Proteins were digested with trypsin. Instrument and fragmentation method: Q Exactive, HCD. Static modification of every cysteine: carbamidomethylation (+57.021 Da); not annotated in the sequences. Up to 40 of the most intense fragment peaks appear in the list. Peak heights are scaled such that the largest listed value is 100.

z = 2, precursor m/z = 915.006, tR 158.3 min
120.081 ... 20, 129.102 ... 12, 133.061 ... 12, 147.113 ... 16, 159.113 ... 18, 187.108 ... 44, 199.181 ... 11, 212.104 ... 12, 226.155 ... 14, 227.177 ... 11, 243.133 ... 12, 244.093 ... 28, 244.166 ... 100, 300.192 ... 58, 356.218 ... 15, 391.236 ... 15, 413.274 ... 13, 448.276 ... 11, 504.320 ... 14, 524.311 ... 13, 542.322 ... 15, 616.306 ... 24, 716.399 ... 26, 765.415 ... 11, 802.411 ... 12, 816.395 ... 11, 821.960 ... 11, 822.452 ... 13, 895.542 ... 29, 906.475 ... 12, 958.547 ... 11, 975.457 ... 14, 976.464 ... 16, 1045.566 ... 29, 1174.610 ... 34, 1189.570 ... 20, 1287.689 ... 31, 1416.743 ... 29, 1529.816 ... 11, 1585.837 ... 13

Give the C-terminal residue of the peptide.
Lysine, symbol K.

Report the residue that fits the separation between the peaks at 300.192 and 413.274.
The separation is 113.082, consistent with leucine or isoleucine (L/I) at residue mass 113.084.

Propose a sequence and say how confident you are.
SVLLELESNKPDLFPK
Probability correct: 0.99

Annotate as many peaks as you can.
120.08 → imm F
129.10 → y1-H2O
147.11 → y1
159.11 → a2
187.11 → b2
199.18 → LL-CO internal
226.16 → y2-H2O
227.18 → LL internal
243.13 → LE internal
244.17 → y2
300.19 → b3
356.22 → LLE internal
391.24 → y3
413.27 → b4
504.32 → y4
524.31 → b5-H2O
542.32 → b5
716.40 → y6
765.42 → y13++
821.96 → y14++
958.55 → y8
1045.57 → y9
1174.61 → y10
1287.69 → y11
1416.74 → y12
1529.82 → y13
1585.84 → b14

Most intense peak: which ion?
That peak, m/z 244.166, is y2: the last 2 residues (PK), charge 1+.